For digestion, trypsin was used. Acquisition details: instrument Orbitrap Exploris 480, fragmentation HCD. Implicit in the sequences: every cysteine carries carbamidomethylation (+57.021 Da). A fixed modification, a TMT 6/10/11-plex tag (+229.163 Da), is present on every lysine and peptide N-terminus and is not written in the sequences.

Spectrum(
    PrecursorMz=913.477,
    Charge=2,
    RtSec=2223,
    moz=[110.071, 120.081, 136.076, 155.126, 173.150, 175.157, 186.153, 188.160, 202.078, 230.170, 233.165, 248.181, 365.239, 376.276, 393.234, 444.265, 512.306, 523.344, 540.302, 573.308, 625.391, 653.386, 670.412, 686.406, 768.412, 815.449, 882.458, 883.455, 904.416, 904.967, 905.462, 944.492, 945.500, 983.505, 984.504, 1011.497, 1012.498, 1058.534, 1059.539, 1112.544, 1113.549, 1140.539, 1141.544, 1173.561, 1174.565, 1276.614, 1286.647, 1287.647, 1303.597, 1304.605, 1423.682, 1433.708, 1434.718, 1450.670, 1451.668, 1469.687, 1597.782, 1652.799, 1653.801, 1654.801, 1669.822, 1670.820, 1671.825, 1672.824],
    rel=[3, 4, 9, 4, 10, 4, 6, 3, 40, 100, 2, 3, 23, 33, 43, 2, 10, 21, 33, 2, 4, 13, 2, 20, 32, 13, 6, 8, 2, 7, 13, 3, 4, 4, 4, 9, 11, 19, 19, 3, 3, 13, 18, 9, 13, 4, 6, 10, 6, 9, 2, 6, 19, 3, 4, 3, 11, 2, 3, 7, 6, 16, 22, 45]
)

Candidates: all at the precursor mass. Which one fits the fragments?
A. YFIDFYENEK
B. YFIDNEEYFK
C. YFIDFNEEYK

YFIDNEEYFK, choice B. Compare the matched b and y ions: 10 for A, 18 for B and 10 for C.

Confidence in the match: confident
Assignments: 230.170 intact tag | 393.234 b1 | 540.302 b2 | 376.276 y1 | 768.412 b4 | 365.239 a1 | 523.344 y2 | 686.406 y3 | 1059.539 y6+i | 1058.534 y6 | 815.449 y4 | 653.386 b3 | 905.462 prec-NH3²⁺+i | 1174.565 y7+i | 1140.539 b7 | 1012.498 b6+i | 512.306 a2 | 1011.497 b6 | 1304.605 b8+i | 1173.561 y7 | 136.076 imm. Y | 904.967 prec-NH3²⁺ | 882.458 b5 | 1433.708 y9 | 1303.597 b8 | 1286.647 y8 | 120.081 imm. F | 1451.668 b9+i | 945.500 y5+i | 625.391 a3 | 984.504 a6+i | 983.505 a6 | 944.492 y5 | 1113.549 a7+i | 1450.670 b9 | 1112.544 a7